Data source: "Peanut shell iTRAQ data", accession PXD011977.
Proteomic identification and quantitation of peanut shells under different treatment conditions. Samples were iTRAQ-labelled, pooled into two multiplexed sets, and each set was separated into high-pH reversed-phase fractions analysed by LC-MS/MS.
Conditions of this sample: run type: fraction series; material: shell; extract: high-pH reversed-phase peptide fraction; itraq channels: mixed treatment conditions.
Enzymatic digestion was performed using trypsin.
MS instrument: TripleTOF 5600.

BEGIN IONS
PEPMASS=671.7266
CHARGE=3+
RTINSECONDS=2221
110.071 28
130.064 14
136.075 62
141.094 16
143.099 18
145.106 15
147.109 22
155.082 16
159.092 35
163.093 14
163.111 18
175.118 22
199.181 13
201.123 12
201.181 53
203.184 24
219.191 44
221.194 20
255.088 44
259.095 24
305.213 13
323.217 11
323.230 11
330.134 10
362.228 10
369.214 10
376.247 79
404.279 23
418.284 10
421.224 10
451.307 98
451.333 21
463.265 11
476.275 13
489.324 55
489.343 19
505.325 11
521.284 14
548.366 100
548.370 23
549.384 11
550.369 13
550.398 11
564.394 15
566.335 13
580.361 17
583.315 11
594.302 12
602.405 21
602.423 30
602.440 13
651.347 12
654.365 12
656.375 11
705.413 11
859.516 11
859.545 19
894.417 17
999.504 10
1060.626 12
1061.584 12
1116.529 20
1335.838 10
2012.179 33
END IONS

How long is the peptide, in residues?
12 residues in total.

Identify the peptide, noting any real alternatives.
(+304.21)-AILWASNYELPK(+304.21) - 0.99

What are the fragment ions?
ion	m/z
y2	548.370
b1	376.247
b2	489.343
b3	602.423
b5	859.545
b7	1060.626
imm(Y)	136.075
imm(W)	159.092

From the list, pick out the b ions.
b1, b2, b3, b5 and b7.

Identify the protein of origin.
Uncharacterized protein (Ahy_B05g073762, A0A444YWX9), residues 196 to 207; it is shared, with other genes numbering 3.